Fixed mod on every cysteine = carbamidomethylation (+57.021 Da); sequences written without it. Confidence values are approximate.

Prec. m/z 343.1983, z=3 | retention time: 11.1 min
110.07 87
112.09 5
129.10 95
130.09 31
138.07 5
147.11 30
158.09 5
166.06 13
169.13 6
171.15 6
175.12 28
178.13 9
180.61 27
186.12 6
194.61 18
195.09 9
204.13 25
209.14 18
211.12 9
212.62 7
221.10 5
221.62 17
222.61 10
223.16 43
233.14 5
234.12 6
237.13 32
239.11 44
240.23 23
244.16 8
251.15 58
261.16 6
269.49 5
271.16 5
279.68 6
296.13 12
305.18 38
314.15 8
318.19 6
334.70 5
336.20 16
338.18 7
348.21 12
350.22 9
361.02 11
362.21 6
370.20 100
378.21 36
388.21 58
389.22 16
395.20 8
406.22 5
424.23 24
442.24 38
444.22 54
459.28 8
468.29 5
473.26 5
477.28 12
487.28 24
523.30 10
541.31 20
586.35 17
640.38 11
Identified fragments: 110.07 is immonium H, 129.10 is y_1-H2O, 130.09 is y_1-NH3, 147.11 is y_1, 186.12 is y_2-H2O, 194.61 is b_3++, 204.13 is y_2, 209.14 is int HV-CO, 211.12 is int HT-CO, 212.62 is y_4-H2O++, 221.10 is int HT-H2O, 221.62 is y_4++, 223.16 is a_2, 233.14 is b_2-H2O, 237.13 is int HV, 239.11 is int HT, 251.15 is b_2, 271.16 is y_5++, 296.13 is int HTG, 305.18 is y_3, 336.20 is int HVV, 338.18 is int VHT, 350.22 is int LHV, 362.21 is b_6++, 370.20 is b_3-H2O, 388.21 is b_3, 389.22 is y_7++, 395.20 is int VHTG, 424.23 is y_4-H2O, 442.24 is y_4, 459.28 is a_4, 473.26 is int HVVH, 487.28 is b_4, 523.30 is y_5-H2O, 541.31 is y_5, 586.35 is b_5, 640.38 is y_6
Top candidate: HLHVVHTGK
Reliability: very high, 99%
Modified residues: none
Precursor mass error: +0.8 ppm
Explained intensity: 74%
Backbone bonds with an ion: 7 of 8
Source protein: Sortilin-related receptor (SORL1, Q92673)

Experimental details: The analysed material came from Homo sapiens. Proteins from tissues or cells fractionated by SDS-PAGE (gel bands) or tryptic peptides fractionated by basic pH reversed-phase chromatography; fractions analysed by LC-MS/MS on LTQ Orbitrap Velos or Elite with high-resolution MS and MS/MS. Sample details: clinical group: histologically normal; time: adult; material: ovary; extract: SDS-PAGE gel protein fractionation; method: gel fractionation, LTQ Orbitrap Elite; fraction: 04. The protein sample was treated with trypsin for digestion. Which fragmentation method? HCD.